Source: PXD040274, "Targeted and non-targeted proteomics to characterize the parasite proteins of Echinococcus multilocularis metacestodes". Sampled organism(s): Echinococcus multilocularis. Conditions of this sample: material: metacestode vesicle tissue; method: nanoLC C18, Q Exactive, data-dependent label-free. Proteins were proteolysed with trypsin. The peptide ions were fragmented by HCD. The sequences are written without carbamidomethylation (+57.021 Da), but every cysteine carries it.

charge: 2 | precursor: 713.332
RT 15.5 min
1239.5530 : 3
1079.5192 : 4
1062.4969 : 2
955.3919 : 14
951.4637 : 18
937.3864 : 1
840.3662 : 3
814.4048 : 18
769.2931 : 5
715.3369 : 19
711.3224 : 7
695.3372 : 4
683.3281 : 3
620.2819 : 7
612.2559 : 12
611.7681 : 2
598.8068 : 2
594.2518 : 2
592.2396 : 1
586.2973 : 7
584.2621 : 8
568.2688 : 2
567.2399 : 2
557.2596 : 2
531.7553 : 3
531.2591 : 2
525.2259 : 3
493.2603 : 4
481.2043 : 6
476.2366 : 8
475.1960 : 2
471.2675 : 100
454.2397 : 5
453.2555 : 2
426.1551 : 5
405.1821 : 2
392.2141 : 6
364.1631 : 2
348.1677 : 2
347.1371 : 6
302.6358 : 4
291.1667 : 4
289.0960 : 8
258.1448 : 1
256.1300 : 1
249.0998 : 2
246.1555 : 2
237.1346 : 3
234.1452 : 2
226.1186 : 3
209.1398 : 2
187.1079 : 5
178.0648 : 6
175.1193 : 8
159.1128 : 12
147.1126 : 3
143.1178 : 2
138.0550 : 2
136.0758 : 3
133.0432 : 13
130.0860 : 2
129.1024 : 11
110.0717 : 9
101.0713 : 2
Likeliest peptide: SVCQHVEDPQAR
Confidence: high, 99%
Mods: only the fixed ones
Chemical formula: C57H92N20O21S
Matched intensity: 81%
Backbone bonds with an ion: 9 of 11
From protein: Rho guanine nucleotide exchange factor 16 (EmuJ_000237400, A0A087W205)
Position in protein: 795-806
Organism: Echinococcus multilocularis
Neutral mass: 1424.649 Da
Marked peaks:
1239.5530 : 3 y10
1079.5192 : 4 y9
1062.4969 : 2 y9-NH3
955.3919 : 14 b8
951.4637 : 18 y8
937.3864 : 1 b8-H2O
840.3662 : 3 b7
814.4048 : 18 y7
769.2931 : 5 ?
715.3369 : 19 y6
711.3224 : 7 b6
695.3372 : 4 ?
683.3281 : 3 a6
620.2819 : 7 y10++
612.2559 : 12 b5
611.7681 : 2 y10-NH3++
598.8068 : 2 ?
594.2518 : 2 b5-H2O
592.2396 : 1 ?
586.2973 : 7 y5
584.2621 : 8 a5
568.2688 : 2 ?
567.2399 : 2 ?
557.2596 : 2 ?
531.7553 : 3 y9-NH3++
531.2591 : 2 y9-H2O++
525.2259 : 3 internal VCQH
493.2603 : 4 ?
481.2043 : 6 internal HVED
476.2366 : 8 y8++
475.1960 : 2 b4
471.2675 : 100 y4
454.2397 : 5 y4-NH3
453.2555 : 2 y4-H2O
426.1551 : 5 internal CQH
405.1821 : 2 ?
392.2141 : 6 ?
364.1631 : 2 ?
348.1677 : 2 ?
347.1371 : 6 b3
302.6358 : 4 ?
291.1667 : 4 ?
289.0960 : 8 internal CQ
258.1448 : 1 ?
256.1300 : 1 ?
249.0998 : 2 ?
246.1555 : 2 y2
237.1346 : 3 internal HV
234.1452 : 2 ?
226.1186 : 3 internal PQ
209.1398 : 2 internal HV-CO
187.1079 : 5 b2
178.0648 : 6 ?
175.1193 : 8 y1
159.1128 : 12 a2
147.1126 : 3 ?
143.1178 : 2 ?
138.0550 : 2 ?
136.0758 : 3 ?
133.0432 : 13 imm. C(cam)
130.0860 : 2 ?
129.1024 : 11 ?
110.0717 : 9 imm. H
101.0713 : 2 imm. Q